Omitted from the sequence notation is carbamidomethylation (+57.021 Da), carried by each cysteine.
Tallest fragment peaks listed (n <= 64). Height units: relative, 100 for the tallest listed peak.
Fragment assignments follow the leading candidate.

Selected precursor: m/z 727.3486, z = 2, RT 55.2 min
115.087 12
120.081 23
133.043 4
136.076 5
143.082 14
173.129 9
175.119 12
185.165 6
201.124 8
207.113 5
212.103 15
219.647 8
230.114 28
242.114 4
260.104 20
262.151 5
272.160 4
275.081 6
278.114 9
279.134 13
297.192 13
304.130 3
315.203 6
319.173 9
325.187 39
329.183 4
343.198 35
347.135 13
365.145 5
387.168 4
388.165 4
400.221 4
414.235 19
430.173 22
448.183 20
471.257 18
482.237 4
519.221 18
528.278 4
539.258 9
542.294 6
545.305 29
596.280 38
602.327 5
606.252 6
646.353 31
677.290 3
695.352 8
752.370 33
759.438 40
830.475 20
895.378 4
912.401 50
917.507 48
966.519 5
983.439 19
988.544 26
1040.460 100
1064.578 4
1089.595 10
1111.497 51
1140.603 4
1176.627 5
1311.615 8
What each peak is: 175.119 = y1 +R, 262.151 = y2 +S, 319.173 = y3 +G, 482.237 = y4 +Y, 539.258 = y5 +G, 596.280 = y6 +G, 695.352 = y7 +V, 752.370 = y8 +G, 912.401 = y9 +C, 983.439 = y10 +A, 1040.460 = y11 +G, 1111.497 = y12 +A, 1311.615 = y14 +SL, 143.082 = b1 +(+43.01)-V, 230.114 = b2 +S, 343.198 = b3 +L, 414.235 = b4 +A, 471.257 = b5 +G, 542.294 = b6 +A, 895.378 = y9-NH3, 212.103 = b2-H2O, 325.187 = b3-H2O, 115.087 = a1, 315.203 = a3, 173.129 = int(SL-CO), 201.124 = int(SL), 272.160 = int(SLA), 278.114 = int(GGY), 329.183 = int(SLAG), 365.145 = int(GYGS), 388.165 = int(ACGV), 133.043 = imm C(cam), 136.076 = imm Y
Call: (+43.01)-VSLAGACGVGGYGSR (prob. 90%)
PTMs: carbamylation on the N-terminus
Theoretical neutral mass: 1452.6780 Da
Matched intensity: 59%
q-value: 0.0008
From protein: Keratin, type II cytoskeletal 5 (KRT5, P13647)
Species: Homo sapiens

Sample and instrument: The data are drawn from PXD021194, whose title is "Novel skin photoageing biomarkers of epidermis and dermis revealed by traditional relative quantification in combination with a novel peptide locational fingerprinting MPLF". The sample material stems from Homo sapiens. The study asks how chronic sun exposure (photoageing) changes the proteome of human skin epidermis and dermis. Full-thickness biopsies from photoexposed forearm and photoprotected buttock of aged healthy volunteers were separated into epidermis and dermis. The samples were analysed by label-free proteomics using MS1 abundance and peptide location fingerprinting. The sample: material: skin epidermis. Protease used: trypsin. For these measurements the instrument was Q Exactive and fragmentation was done by HCD.